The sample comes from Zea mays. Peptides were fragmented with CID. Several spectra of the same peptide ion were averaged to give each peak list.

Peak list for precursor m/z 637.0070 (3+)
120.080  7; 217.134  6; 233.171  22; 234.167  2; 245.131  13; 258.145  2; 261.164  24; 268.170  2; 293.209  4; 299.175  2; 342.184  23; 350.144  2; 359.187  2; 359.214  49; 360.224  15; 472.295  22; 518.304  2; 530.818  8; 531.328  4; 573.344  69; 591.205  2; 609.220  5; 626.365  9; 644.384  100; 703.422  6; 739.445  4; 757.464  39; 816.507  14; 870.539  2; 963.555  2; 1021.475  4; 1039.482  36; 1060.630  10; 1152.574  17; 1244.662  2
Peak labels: y3 (359.214), y4 (472.295), y5 (573.344), y6 (644.384), y7 (757.464), y8 (870.539), y12 (1244.662), b2 (261.164), b3 (360.224), b5 (518.304), b10 (1039.482), b11 (1152.574), y2-NH3 (245.131), y3-NH3 (342.184), y6-H2O (626.365), y7-H2O (739.445), b10-H2O (1021.475), a2 (233.171), VAS internal (258.145), SFD internal (350.144), imm F (120.080)
Peptide call: LFVASFDGSDLIATLPSR, firm, 99%
Modifications: none
Matched intensity: 87%
Bonds covered: 10 of 17